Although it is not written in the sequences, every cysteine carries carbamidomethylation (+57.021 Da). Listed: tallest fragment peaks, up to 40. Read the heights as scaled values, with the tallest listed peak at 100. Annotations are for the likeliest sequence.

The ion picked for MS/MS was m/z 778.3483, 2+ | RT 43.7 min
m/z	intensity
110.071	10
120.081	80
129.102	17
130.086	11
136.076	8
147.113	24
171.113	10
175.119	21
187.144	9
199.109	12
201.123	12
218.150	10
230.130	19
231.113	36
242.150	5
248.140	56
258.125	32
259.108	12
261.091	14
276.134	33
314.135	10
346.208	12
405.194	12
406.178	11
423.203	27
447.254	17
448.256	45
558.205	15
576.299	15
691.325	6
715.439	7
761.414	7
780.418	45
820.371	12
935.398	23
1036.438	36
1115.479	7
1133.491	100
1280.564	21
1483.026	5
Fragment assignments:
imm(F)	120.081
y1-H2O	129.102
y1-NH3	130.086
y1	147.113
internal PT-CO	171.113
internal PT	199.109
y2-NH3	201.123
y2	218.150
a2	248.140
b2-H2O	258.125
b2-NH3	259.108
b2	276.134
internal PTD	314.135
y4	346.208
b3-H2O	405.194
b3-NH3	406.178
b3	423.203
y5	447.254
internal PTDED	558.205
y6	576.299
y7	691.325
y8	820.371
y9	935.398
y10	1036.438
y11-H2O	1115.479
y11	1133.491
y12	1280.564
Sequence: QFFPTDEDETGAAK - 99%
PTMs: none
Elemental formula: C68H98N16O26
Monoisotopic mass: 1554.6838 Da
Precursor mass error: -1.1 ppm
Bonds covered: 11 of 13
Residues whose order the peaks leave open: Q1-F2, G11-A12

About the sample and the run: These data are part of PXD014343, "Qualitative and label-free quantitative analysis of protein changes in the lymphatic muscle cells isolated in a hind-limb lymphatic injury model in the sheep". Species: Ovis aries. Digestion: trypsin. The instrument was Q Exactive.